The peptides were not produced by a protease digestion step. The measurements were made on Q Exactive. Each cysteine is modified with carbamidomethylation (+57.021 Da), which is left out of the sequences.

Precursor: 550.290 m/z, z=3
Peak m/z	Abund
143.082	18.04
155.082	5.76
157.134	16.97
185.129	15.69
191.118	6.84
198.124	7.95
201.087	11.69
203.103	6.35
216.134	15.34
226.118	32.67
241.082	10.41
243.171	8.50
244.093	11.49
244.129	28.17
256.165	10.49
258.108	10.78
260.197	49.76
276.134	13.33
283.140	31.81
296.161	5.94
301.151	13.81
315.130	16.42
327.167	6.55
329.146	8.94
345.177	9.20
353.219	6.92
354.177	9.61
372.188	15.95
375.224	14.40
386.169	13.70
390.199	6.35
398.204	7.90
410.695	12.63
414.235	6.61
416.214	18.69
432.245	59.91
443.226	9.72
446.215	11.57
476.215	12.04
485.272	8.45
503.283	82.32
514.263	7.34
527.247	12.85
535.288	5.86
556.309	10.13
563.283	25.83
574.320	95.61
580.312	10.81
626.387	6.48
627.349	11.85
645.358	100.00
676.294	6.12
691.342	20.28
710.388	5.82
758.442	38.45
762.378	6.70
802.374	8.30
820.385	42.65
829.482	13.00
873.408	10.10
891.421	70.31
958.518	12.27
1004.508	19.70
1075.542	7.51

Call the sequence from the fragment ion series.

The precursor ion at m/z 550.290 carries charge 3+, so its neutral mass is 1647.848 Da.

y series read C-terminus first; origin at water plus a proton (19.018):
y2 260.197: +241.179 = a gap consistent with K + L/I
y3 375.224: +115.027 = D
y4 432.245: +57.021 = G
y5 503.283: +71.038 = A
y6 574.320: +71.037 = A
y7 645.358: +71.038 = A
y8 758.442: +113.084 = L/I
y9 829.482: +71.040 = A
y10 958.518: +129.036 = E
Last y ion to whole peptide (MH+): 690.34 = an unread stretch

Take a proton (1.007) as the start and read the b series from the N-terminus:
b2 216.134: +215.127 = a gap consistent with K + S
b3 345.177: +129.043 = E
b4 416.214: +71.037 = A
b5 563.283: +147.069 = F
b6 691.342: +128.059 = Q
b7 820.385: +129.043 = E
b8 891.421: +71.036 = A
b9 1004.508: +113.087 = L/I
b10 1075.542: +71.034 = A

From these steps alone: <gap 215.127>EAFQEALAAAGD<gap 241.179>. Leu and Ile weigh the same, so both are written L.

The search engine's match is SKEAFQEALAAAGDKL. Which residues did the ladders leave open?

Gap 215.127 -> SK (215.127)
Gap 241.179 -> KL (241.179)
Total: 1647.847 Da calculated, 1647.848 Da from the precursor.

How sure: near certain, 99%
Explained peaks: 645.358 is y7, 574.320 is y6, 503.283 is y5, 891.421 is b8, 432.245 is y4, 260.197 is y2, 820.385 is b7, 758.442 is y8, 244.129 is internal-DK, 563.283 is b5, 691.342 is b6, 1004.508 is b9, 416.214 is b4, 143.082 is internal-AA, 157.134 is internal-AL-CO, 315.130 is internal-AAGD, 372.188 is internal-AGDK, 185.129 is internal-AL, 216.134 is b2, 375.224 is y3, 301.151 is internal-GDK, 276.134 is internal-FQ, 829.482 is y9, 410.695 is b7++, 958.518 is y10, 476.215 is internal-EAFQ, 627.349 is y7-H2O, 201.087 is internal-EA, 446.215 is b8++, 244.093 is internal-AGD, 258.108 is internal-QE, 256.165 is internal-ALA, 556.309 is y6-H2O, 873.408 is b8-H2O, 345.177 is b3, 329.146 is internal-QEA, 243.171 is y2-NH3, 485.272 is y5-H2O, 802.374 is b7-H2O, 198.124 is b2-H2O, 398.204 is b4-H2O, 1075.542 is b10, 414.235 is y4-H2O, 327.167 is b3-H2O, 535.288 is a5